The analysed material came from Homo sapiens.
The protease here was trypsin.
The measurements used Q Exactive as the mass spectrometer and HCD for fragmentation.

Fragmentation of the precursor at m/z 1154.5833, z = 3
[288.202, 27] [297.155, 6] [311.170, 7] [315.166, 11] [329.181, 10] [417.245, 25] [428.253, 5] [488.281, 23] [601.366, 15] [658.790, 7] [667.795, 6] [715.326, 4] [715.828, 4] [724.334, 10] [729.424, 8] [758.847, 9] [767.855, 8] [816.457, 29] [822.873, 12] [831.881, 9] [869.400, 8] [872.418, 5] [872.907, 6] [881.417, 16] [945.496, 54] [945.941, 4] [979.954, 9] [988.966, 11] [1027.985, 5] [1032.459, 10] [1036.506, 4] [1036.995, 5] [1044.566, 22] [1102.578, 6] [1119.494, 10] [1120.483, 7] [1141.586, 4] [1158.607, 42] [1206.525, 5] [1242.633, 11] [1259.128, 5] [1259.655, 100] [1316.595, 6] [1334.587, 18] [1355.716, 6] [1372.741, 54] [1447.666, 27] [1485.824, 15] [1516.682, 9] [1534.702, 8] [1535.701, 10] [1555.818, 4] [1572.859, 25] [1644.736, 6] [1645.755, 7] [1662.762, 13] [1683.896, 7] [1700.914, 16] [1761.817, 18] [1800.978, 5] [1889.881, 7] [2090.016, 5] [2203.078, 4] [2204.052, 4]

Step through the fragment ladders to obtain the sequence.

Precursor (3+) at m/z 1154.5833: neutral mass 3460.728 Da.

For the y series, read from the C-terminus and start from water plus a proton (19.018):
y2 288.202: +269.184 = a gap that could be L/I + R
y3 417.245: +129.043 = E
y4 488.281: +71.036 = A
y5 601.366: +113.085 = L/I
y6 729.424: +128.058 = Q
y7 816.457: +87.033 = S
y8 945.496: +129.039 = E
y9 1044.566: +99.070 = V
y10 1158.607: +114.041 = N
y11 1259.655: +101.048 = T
y12 1372.741: +113.086 = L/I
y13 1485.824: +113.083 = L/I
y14 1572.859: +87.035 = S
y15 1700.914: +128.055 = Q
Whole peptide (MH+) minus the last y ion: 1760.82 = an open gap

b series, read from the N-terminus, beginning at a proton (1.007):
b? 869.400: +868.393 = an open gap
b? 1032.459: +163.059 = Y
b? 1119.494: +87.035 = S
b? 1206.525: +87.031 = S
b? 1334.587: +128.062 = Q
b? 1447.666: +113.079 = L/I
b? 1534.702: +87.036 = S
b? 1662.762: +128.060 = Q
b? 1761.817: +99.055 = V
b? 1889.881: +128.064 = Q
b? 2090.016: +200.135 = a gap that could be L/I + S, or T + V

So far the sequence reads {868.393}YSSQLSQVQSLLTNVESQLAE{269.184}, with masses in place of the unread parts. Any L could be I.

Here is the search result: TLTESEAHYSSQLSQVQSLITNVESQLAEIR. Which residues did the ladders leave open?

Gap 868.393 -> TLTESEAH (868.393)
Gap 269.184 -> IR (269.185)
Total: 3460.732 Da calculated, 3460.728 Da from the precursor.

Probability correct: 0.99
Identified fragments:
| m/z | ion |
|---|---|
| 288.202 | y2 |
| 297.155 | int. SQV-H2O |
| 311.170 | int. SQL-H2O |
| 315.166 | int. SQV |
| 329.181 | int. SQL |
| 417.245 | y3 |
| 488.281 | y4 |
| 601.366 | y5 |
| 658.790 | b12-H2O++ |
| 667.795 | b12++ |
| 715.326 | b13-H2O++ |
| 715.828 | b13-NH3++ |
| 724.334 | b13++ |
| 729.424 | y6 |
| 758.847 | b14-H2O++ |
| 767.855 | b14++ |
| 816.457 | y7 |
| 822.873 | b15-H2O++ |
| 831.881 | b15++ |
| 869.400 | b8 |
| 872.418 | b16-H2O++ |
| 872.907 | b16-NH3++ |
| 881.417 | b16++ |
| 945.496 | y8 |
| 979.954 | b18-H2O++ |
| 988.966 | b18++ |
| 1032.459 | b9 |
| 1036.506 | b19-H2O++ |
| 1036.995 | b19-NH3++ |
| 1044.566 | y9 |
| 1119.494 | b10 |
| 1141.586 | y10-NH3 |
| 1158.607 | y10 |
| 1206.525 | b11 |
| 1242.633 | y11-NH3 |
| 1259.128 | b23++ |
| 1259.655 | y11 |
| 1334.587 | b12 |
| 1355.716 | y12-NH3 |
| 1372.741 | y12 |
| 1447.666 | b13 |
| 1485.824 | y13 |
| 1516.682 | b14-H2O |
| 1534.702 | b14 |
| 1535.701 | b14 13C |
| 1555.818 | y14-NH3 |
| 1572.859 | y14 |
| 1644.736 | b15-H2O |
| 1662.762 | b15 |
| 1683.896 | y15-NH3 |
| 1700.914 | y15 |
| 1761.817 | b16 |
| 1889.881 | b17 |
| 2090.016 | b19 |
| 2203.078 | b20 |